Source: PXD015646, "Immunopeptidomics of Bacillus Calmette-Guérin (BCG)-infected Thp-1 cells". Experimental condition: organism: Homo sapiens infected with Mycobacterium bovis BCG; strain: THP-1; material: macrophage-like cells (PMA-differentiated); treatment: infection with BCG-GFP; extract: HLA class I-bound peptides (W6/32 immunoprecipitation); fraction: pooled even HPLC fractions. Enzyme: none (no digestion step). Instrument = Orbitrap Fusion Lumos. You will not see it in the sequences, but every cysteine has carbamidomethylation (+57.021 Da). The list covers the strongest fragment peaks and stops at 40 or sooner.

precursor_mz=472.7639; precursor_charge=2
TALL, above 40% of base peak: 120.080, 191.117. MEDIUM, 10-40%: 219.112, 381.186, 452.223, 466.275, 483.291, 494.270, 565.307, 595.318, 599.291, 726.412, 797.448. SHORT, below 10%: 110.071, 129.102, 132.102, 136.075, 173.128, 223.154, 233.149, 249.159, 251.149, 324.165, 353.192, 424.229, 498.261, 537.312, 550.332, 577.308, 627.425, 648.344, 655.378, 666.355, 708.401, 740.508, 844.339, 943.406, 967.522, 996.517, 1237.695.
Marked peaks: 120.08 is Imm-F, 191.12 is a2, 381.19 is int(GSVH), 726.41 is y7, 797.45 is y8, 219.11 is b2, 599.29 is b6, 483.29 is y4, 251.15 is int(HI), 110.07 is Imm-H, 233.15 is y2, 708.40 is y7-H2O, 223.15 is int(HI-CO), 132.10 is y1, 324.17 is int(SVH)
Proposed sequence: FAGSVHITL
Certainty: almost certain, 99%
Formula: C44H69N11O12
Theoretical neutral mass: 943.5127 Da
Mass error: +0.6 ppm
Bonds covered: 6 of 8
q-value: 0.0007
Source protein: MICAL-like protein 2 (MICALL2, Q8IY33)
Measured neutral mass: 943.513 Da
Order not shown by the fragments: G3-V5